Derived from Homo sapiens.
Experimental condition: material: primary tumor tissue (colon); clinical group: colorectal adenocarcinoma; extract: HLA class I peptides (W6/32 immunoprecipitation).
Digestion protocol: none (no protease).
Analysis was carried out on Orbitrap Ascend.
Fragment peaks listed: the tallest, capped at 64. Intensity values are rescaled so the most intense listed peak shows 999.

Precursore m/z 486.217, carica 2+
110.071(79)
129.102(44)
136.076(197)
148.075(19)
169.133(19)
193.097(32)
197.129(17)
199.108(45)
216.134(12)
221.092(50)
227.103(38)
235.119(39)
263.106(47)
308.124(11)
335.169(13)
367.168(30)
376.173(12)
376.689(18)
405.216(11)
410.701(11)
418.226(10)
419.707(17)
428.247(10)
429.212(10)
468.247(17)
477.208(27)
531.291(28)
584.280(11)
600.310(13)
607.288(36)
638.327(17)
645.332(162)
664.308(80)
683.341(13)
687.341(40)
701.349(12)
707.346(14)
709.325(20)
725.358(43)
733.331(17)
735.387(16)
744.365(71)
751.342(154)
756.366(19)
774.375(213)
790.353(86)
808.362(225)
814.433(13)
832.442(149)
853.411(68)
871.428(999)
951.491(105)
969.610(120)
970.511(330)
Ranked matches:
#1 YGSGSRTPM(ox) (confident, 99%)
Modifications: oxidation on M9
Elemental formula: C39H62N12O15S
Theoretical neutral mass: 970.4178 Da
Intensity explained: 31%
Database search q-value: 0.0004
Order not fixed by the main ion series: S5-T7, P8-M9
Ions assigned: 136.076: imm Y; 193.097: a2; 199.108: y2-64; 221.092: b2; 263.106: y2; 308.124: b3; 367.168: y7-18(2+); 376.173: y7(2+); 477.208: parent-18(2+); 600.310: y6-64; 607.288: y5; 664.308: y6; 687.341: y7-64; 709.325: b7; 733.331: y7-18; 744.365: y8-64; 751.342: y7; 790.353: y8-18; 808.362: y8